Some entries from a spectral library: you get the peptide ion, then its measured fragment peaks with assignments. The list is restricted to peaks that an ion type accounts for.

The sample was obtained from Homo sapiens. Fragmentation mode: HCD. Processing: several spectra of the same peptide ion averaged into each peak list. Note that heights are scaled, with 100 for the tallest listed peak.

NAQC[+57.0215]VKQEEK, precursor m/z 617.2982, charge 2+
101.071   41 = immonium Q
129.102   54 = y1-18
130.086   33 = y1-17
133.043   10 = immonium C(cam)
147.113   61 = y1
158.092   100 = a2
186.087   51 = b2
258.145   47 = y2-18
276.155   46 = y2
297.121   15 = b3-17
314.146   47 = b3
405.199   15 = y3
474.177   12 = b4
515.247   13 = y4-18
515.753   37 = y8-18^2
524.759   25 = y8^2
533.257   28 = y4
560.277   35 = y9^2
608.788   28 = precursor-17^2
609.287   42 = precursor-17^2 M+1
661.352   47 = y5
760.420   28 = y6
920.451   63 = y7
1031.483   15 = y8-17
1048.509   18 = y8
Conf.: 0.99

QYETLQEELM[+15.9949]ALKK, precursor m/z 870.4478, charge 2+
129.102   96 = y1-18
130.086   18 = y1-17
136.076   28 = immonium Y
147.113   33 = y1
187.144   18 = internal TL-28
213.087   27 = internal ET-18
215.139   11 = internal TL
231.097   15 = internal ET
242.150   13 = internal LQ
242.186   12 = internal LK
257.197   10 = y2-18
258.109   10 = internal QE
264.134   100 = a2
274.118   40 = b2-18
275.102   60 = b2-17
275.208   60 = y2
292.129   54 = b2
376.150   16 = internal YET-18
388.292   21 = y3
394.161   10 = internal YET
403.161   34 = b3-18
404.145   42 = b3-17
421.171   46 = b3
459.329   34 = y4
504.209   28 = b4-18
505.193   67 = b4-17
522.219   12 = b4
542.366   17 = y5-64
606.365   21 = y5
617.294   16 = b5-18
618.282   12 = b5-17
655.451   13 = y6-64
719.448   26 = y6
745.351   12 = b6-18
784.494   17 = y7-64
848.490   30 = y7
861.443   51 = precursor-18^2
861.942   61 = precursor-17^2
913.534   43 = y8-64
977.532   61 = y8
1003.439   13 = b8-18
1041.595   47 = y9-64
1087.577   14 = y9-18
1088.568   38 = y9-17
1105.590   66 = y9
1116.520   10 = b9-18
1154.679   30 = y10-64
1218.677   35 = y10
1255.724   34 = y11-64
1319.725   36 = y11
1384.765   30 = y12-64
1448.759   30 = y12
Conf.: 0.99

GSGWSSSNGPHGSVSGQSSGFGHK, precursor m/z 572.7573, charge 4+
120.080   11 = immonium F
127.049   7 = b2-18
129.102   14 = y1-18
130.085   9 = y1-17
145.060   12 = b2
147.076   14 = internal SS-28
147.112   11 = y1
159.092   100 = immonium W
167.093   8 = internal HG-28
175.071   19 = internal SS
184.072   21 = b3-18
186.087   12 = internal GQ
195.088   15 = internal HG
202.082   20 = b3
216.113   38 = internal GW-28
244.110   25 = internal GW
266.157   10 = y2-18
284.171   15 = y2
341.192   14 = y3
342.155   16 = internal FGH
415.695   9 = y8-17^2
488.263   8 = y4
545.286   28 = y5
632.315   37 = y6
686.319   8 = y14^2
719.347   63 = y7
830.377   10 = y8-17
863.894   12 = y18^2
864.394   14 = y18^2 M+1
887.410   8 = y9-17
904.425   13 = y9
907.415   10 = y19^2
950.932   8 = y20^2
951.430   13 = y20^2 M+1
991.455   13 = y10
Conf.: 0.99